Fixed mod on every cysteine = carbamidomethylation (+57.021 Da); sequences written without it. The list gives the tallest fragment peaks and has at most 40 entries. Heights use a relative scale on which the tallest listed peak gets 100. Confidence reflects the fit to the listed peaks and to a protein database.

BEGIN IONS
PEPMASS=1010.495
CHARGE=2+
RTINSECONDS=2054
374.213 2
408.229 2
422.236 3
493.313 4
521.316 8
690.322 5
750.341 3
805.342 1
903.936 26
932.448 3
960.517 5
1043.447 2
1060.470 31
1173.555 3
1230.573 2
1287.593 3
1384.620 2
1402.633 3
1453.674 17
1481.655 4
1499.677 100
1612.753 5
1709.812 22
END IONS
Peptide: VGGPPLPS[+27.9949]GGLPGTDNSDQAR [90%]
Modified residues: formylation on S8 | Calculated mass: 2018.9657 Da | Bond coverage: 13 of 20 | Residues whose order the peaks leave open: V1-G2, P12-T14, N16-D18, Q19-R21
Marked peaks: y3 at 374.213; b5 at 408.229; a6 at 493.313; b6 at 521.316; y6 at 690.322; y15^2+ at 750.341; y7 at 805.342; y18^2+ at 903.936; y19^2+ at 932.448; b11 at 960.517; y10-NH3 at 1043.447; y10 at 1060.470; y11 at 1173.555; y12 at 1230.573; y13 at 1287.593; y14-H2O at 1384.620; y14 at 1402.633; y15-H2O at 1481.655; y15 at 1499.677; y16 at 1612.753; y17 at 1709.812

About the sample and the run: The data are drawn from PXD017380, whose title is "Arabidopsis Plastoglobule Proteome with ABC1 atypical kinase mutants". Biological source: Arabidopsis thaliana. Experimental condition: strain: Col-0; time: 2.5 weeks growth; medium: soil, 16 hour photoperiod. The digestion used trypsin. Run on Q Exactive.